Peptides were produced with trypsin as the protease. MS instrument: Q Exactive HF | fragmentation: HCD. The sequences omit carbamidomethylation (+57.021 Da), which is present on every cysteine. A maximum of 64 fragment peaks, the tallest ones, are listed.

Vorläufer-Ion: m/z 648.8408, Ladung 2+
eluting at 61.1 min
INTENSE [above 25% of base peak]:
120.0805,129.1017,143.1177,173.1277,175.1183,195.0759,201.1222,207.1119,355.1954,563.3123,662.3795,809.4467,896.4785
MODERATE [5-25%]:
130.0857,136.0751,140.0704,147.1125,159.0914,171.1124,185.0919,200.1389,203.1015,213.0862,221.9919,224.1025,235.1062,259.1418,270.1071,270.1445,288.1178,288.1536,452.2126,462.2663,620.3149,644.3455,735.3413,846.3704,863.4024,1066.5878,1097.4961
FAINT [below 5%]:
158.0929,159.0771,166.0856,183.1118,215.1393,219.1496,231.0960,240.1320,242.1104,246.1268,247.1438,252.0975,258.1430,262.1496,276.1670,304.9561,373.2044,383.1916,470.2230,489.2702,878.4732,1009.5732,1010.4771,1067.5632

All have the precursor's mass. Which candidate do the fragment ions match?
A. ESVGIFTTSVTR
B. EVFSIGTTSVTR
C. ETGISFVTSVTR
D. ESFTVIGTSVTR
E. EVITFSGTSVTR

C

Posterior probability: 99%
Fragment matches: 120.0805 [F immonium]; 143.1177 [int(GI-CO)]; 158.0929 [y1-NH3]; 159.0771 [int(TG)]; 171.1124 [int(GI)]; 173.1277 [int(IS-CO)]; 175.1183 [y1]; 183.1118 [int(IS-H2O)]; 201.1222 [int(IS)]; 203.1015 [a2]; 207.1119 [int(SF-CO)]; 213.0862 [b2-H2O]; 219.1496 [int(FV-CO)]; 231.0960 [b2]; 235.1062 [int(SF)]; 240.1320 [int(GIS-H2O)]; 247.1438 [int(FV)]; 258.1430 [int(GIS)]; 259.1418 [y2-NH3]; 270.1071 [b3-H2O]; 270.1445 [int(VTS-H2O)]; 276.1670 [y2]; 288.1178 [b3]; 288.1536 [int(VTS)]; 383.1916 [b4-H2O]; 462.2663 [y4]; 470.2230 [b5-H2O]; 563.3123 [y5]; 662.3795 [y6]; 809.4467 [y7]; 878.4732 [y8-H2O]; 896.4785 [y8]; 1009.5732 [y9]; 1066.5878 [y10]